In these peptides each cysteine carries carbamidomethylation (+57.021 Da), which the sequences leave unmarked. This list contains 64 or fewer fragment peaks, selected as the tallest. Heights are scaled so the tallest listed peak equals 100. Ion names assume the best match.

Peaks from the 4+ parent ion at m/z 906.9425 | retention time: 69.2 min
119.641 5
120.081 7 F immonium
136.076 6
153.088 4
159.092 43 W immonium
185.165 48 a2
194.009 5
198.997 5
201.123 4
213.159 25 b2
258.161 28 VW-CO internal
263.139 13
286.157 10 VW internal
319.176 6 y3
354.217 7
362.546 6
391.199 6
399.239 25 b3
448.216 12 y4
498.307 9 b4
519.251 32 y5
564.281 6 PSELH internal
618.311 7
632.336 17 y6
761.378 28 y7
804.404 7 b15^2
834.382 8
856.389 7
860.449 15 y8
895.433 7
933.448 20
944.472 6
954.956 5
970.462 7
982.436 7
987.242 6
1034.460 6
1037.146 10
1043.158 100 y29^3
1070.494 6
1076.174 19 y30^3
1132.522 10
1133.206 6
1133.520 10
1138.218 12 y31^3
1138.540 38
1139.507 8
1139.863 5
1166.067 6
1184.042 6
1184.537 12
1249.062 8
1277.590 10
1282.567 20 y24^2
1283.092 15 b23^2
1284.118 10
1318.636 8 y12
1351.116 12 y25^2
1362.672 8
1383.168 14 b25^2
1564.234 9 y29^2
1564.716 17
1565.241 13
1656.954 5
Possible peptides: {"LVWVPSELHGFEAAALRDEGEEEAEVELAESGR": "highly likely"}
Calculated monoisotopic mass: 3623.7380 Da; Matched intensity: 61%; Bonds covered: 14 of 32; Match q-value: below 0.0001; Protein: Myosin-14 (MYH14, Q7Z406); Neutral mass: 3623.741 Da

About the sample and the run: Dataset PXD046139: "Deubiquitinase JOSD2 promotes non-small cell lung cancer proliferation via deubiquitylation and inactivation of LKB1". organism=Homo sapiens. Experimental condition: material: cell lysate affinity pull-down. The peptides result from digestion with trypsin. Measured on Q Exactive Plus (HCD).